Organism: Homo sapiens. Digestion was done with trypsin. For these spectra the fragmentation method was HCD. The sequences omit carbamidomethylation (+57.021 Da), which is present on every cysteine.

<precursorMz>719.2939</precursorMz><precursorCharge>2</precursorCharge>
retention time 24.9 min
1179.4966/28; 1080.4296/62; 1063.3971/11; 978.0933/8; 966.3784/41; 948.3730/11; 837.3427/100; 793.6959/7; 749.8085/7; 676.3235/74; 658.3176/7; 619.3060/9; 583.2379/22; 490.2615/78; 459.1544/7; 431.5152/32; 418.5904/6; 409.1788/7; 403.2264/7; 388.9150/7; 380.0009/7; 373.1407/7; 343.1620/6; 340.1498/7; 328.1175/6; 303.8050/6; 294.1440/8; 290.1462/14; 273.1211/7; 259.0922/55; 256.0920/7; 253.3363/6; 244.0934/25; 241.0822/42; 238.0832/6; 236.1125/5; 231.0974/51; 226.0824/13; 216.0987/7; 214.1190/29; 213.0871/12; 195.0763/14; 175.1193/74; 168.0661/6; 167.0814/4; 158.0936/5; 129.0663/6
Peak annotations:
175.1193: y1+ +R
290.1462: y2+ +D
403.2264: y3+ +I
490.2615: y4+ +S
619.3060: y5+ +E
676.3235: y6+ +G
1080.4296: y9+ +N(+0.98)EC
1179.4966: y10+ +V
259.0922: b2+ +EE
158.0936: y1-NH3+
273.1211: y2-NH3+
658.3176: y6-H2O+
948.3730: y8-NH3+
1063.3971: y9-NH3+
241.0822: b2-H2O+
340.1498: b3-H2O+
231.0974: a2+
Sequences that fit: {"EEVN(+0.98)ECGESIDR": 0.99}
Precursor error: +0.5 ppm
Explained intensity: 56%
Species: Homo sapiens